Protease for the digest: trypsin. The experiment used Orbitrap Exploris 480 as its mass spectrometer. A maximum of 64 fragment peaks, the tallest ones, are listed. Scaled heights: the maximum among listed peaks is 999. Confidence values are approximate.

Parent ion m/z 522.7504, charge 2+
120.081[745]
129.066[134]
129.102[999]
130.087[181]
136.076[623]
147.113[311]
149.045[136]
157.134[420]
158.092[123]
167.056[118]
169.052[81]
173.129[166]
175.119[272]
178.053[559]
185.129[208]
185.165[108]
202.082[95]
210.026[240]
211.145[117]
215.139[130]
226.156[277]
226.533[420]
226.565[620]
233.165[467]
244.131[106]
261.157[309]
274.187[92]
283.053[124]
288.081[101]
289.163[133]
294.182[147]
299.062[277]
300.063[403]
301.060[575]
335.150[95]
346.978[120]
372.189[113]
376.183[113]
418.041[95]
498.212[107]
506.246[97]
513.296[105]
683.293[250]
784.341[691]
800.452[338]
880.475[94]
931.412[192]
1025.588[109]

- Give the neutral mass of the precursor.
  The calculation (m/z − 1.00728) × 2 returns 1043.486 Da.

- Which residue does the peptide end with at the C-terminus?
  Arginine, symbol R.

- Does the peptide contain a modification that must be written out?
  Yes. Modification list: carbamidomethylation on C7.

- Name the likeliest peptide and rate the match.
  IFTNAYC[Carbamidomethyl]R
Est. probability: 99%

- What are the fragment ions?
  y1 175.119
y2 335.150
y3 498.212
y5 683.293
y6 784.341
y7 931.412
b2 261.157
y1-NH3 158.092
a2 233.165
imm. F 120.081
imm. Y 136.076

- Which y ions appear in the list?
  y1, y2, y3, y5, y6 and y7.

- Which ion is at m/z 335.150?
  Assignment for m/z 335.150: y2, i.e. the last 2 residues (CR), charge 1+.